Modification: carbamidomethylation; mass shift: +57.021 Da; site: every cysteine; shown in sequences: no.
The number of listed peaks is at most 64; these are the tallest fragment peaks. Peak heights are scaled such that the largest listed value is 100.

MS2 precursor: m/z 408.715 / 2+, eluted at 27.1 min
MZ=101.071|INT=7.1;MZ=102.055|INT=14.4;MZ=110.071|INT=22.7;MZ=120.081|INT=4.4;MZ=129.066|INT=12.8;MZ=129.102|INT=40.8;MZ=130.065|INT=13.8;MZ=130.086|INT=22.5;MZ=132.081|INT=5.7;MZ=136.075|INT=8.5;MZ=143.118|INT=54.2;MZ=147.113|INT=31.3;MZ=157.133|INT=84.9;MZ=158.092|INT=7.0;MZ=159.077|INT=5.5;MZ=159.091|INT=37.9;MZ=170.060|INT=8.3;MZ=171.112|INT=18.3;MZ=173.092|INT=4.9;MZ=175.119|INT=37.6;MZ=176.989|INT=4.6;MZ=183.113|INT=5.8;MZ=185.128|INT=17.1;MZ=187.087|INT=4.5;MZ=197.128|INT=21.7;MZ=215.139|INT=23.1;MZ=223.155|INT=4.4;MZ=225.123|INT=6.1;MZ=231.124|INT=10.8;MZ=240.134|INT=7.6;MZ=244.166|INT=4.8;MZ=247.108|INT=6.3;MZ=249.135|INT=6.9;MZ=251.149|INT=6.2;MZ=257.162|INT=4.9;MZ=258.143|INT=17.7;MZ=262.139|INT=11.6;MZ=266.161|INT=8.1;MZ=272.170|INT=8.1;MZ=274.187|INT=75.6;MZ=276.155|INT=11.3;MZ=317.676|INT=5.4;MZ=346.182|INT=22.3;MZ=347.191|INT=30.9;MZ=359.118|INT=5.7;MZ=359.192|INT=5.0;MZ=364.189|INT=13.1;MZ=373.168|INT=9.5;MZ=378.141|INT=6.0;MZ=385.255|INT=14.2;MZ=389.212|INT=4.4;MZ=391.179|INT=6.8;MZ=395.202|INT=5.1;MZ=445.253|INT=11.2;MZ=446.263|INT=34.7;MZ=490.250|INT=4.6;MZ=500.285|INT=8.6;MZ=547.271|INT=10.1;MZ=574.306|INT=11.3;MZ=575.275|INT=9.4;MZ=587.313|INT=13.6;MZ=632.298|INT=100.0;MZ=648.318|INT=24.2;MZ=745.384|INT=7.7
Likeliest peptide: AGTSDLPR
Assignment confidence: 0.90
Next best: ALGGEDVR [0.05]
Monoisotopic mass: 815.4137 Da | Cleavages seen: 7 of 7 | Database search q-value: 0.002 | Source protein: Protein Shroom2 (SHROOM2, Q13796) | Organism: Homo sapiens | Observed mass: 815.415 Da
What each peak is, taking the likeliest candidate: y1 175.12 | y3 385.26 | y5 587.31 | y7-18^2 364.19 | b2 129.07 | y4 500.29 | y2 272.17 | y7 745.38 | a2 101.07 | y1-17 158.09

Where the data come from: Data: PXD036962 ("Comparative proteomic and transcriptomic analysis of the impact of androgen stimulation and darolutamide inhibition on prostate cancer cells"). The specimen is from Homo sapiens. Conditions of this sample: strain: VCaP; material: prostate cancer cell line. enzyme=trypsin. Fragment spectra were generated by HCD and measured on Q Exactive Plus.